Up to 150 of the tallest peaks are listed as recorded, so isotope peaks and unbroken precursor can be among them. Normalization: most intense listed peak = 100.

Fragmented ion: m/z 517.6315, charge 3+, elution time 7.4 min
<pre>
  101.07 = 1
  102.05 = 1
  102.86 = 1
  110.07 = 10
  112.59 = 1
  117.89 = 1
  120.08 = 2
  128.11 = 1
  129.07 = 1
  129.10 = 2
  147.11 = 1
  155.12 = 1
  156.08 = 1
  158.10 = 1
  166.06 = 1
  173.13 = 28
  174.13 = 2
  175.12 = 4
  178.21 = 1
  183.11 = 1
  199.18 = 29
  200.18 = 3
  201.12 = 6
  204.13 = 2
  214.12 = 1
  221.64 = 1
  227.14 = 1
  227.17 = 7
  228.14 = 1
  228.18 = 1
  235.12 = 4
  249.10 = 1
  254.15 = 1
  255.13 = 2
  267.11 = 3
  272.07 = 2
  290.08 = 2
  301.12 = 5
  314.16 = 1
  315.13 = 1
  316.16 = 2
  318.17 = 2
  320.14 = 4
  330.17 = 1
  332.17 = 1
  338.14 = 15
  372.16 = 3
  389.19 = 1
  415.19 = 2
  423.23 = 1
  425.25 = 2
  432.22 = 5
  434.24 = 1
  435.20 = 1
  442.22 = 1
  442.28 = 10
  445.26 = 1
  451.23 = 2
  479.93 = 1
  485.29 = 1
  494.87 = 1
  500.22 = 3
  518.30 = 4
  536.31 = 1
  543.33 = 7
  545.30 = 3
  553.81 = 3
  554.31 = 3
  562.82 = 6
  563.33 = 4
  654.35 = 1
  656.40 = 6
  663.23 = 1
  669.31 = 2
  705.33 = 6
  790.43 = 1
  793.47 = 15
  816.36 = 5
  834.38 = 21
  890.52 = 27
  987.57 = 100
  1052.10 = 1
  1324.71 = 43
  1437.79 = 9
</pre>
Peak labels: 175.12 (y1 +R), 442.28 (y4 +PGI), 221.64 (y4++), 543.33 (y5 +T), 656.40 (y6 +L), 793.47 (y7 +H), 890.52 (y8 +P), 987.57 (y9 +P), 562.82 (y10++ +H), 1324.71 (y12 +AE), 1437.79 (y13 +L), 479.93 (y13+++), 227.17 (b2 +LL), 425.25 (y4-NH3), 485.29 (y9-H2O++), 654.35 (y12-NH3++), 199.18 (a2), 235.12 (int(HP)), 249.10 (int(EH-H2O)), 267.11 (int(EH)), 320.14 (int(AEH-H2O)), 332.17 (int(HPP)), 338.14 (int(AEH)), 435.20 (int(AEHP)), 445.26 (int(PPHL)), 451.23 (int(LAEH)), 102.05 (imm. E), 110.07 (imm. H), 200.18 (a2 isotope), 228.18 (b2 isotope)
Proposed peptide: LLAEHPPHLTPGIR
Confidence in the match: firm
Modifications: none; Mass error: -0.1 ppm; Explained intensity: 68%; Backbone bonds with an ion: 10 of 13; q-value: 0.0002; Measured neutral mass: 1549.873 Da; Order not shown by the fragments: A3-E4, P11-I13

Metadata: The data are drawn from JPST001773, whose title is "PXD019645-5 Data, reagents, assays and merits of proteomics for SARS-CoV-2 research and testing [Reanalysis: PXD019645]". Digestion: trypsin. The data come from Orbitrap Fusion Lumos.